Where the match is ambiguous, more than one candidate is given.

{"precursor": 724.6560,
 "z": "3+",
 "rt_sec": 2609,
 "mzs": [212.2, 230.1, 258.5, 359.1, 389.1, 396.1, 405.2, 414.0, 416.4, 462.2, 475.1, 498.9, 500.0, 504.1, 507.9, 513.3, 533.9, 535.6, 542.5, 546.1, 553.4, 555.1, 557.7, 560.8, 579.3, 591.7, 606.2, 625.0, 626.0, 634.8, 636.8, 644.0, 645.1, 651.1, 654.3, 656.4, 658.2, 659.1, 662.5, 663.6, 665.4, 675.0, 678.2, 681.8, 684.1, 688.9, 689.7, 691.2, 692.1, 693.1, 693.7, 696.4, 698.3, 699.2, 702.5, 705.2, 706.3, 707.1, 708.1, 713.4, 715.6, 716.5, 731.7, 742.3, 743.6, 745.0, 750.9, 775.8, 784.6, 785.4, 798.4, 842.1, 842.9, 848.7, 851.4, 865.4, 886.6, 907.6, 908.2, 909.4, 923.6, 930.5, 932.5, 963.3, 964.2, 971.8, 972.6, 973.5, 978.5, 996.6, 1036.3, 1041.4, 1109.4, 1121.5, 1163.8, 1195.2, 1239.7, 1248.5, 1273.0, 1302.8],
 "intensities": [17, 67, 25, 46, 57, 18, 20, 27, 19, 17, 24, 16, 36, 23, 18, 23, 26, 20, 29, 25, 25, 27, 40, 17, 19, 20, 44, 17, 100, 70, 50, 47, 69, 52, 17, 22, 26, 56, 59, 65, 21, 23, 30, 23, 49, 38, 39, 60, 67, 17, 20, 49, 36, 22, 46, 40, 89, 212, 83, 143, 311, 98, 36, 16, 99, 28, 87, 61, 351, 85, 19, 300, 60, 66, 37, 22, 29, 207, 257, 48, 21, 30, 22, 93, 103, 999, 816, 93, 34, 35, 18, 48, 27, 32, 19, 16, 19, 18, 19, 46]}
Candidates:
1. TQEMDGEASNDSTINEFKR (99%)
Molecular formula: C87H138N26O37S
Calculated monoisotopic mass: 2170.9437 Da
Precursor mass error: +1.1 ppm
Cleavages seen: 5 of 18
Protein: Entericidin EcnA/B family protein (CPZ25_000380, A0A4P9C3I3)
Species: Eubacterium maltosivorans
Observed mass: 2170.946 Da
Assigned peaks:
230.1: b2+
359.1: b3+
784.6: y14++
842.1: y15++
907.6: y7+ or y16++
963.3: y17-H2O++ or y17-NH3++
971.8: y17++
1109.4: y9+

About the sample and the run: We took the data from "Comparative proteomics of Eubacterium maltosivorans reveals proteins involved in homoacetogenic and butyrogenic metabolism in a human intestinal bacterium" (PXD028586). Sample species: Eubacterium maltosivorans. The proteins were cleaved with trypsin. Spectra from LTQ Orbitrap, fragmentation method CID. Fragment tolerance: 0.5 m/z.